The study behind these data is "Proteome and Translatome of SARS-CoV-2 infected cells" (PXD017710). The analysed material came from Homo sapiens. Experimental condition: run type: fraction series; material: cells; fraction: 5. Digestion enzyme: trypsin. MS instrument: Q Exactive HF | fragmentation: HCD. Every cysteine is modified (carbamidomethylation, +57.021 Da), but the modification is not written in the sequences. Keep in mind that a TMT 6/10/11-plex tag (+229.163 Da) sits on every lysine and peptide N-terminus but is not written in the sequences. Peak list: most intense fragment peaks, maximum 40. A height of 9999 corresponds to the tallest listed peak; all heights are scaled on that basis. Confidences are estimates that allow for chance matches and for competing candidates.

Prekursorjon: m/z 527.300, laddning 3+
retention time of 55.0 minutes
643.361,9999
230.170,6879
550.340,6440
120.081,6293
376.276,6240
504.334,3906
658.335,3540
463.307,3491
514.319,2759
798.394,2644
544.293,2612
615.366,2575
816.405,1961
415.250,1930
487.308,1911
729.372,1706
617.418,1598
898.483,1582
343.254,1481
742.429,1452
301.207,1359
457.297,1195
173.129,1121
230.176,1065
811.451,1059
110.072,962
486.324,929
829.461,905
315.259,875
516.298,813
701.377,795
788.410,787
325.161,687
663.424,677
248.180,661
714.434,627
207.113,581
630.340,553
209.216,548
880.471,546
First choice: ANENASFLQK
Match probability: 0.99
Alternative assignments: none found
Modifications: only the fixed ones
Molecular formula: C64[13C]8H116N16[15N]2O21
Matched intensity: 53%
Bonds covered: 9 of 9
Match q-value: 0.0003
From protein: CAP-Gly domain-containing linker protein 1 (CLIP1, P30622)
Protein positions: 968-977
Taxon: Homo sapiens
Precursor neutral mass: 1578.878 Da
Annotation:
376.276 → y1
504.334 → y2
617.418 → y3
301.207 → b1
415.250 → b2
544.293 → b3
658.335 → b4
729.372 → b5
816.405 → b6
486.324 → y2-H2O
487.308 → y2-NH3
798.394 → b6-H2O
516.298 → a3
630.340 → a4
701.377 → a5
788.410 → a6
120.081 → immonium F
230.170 → intact tag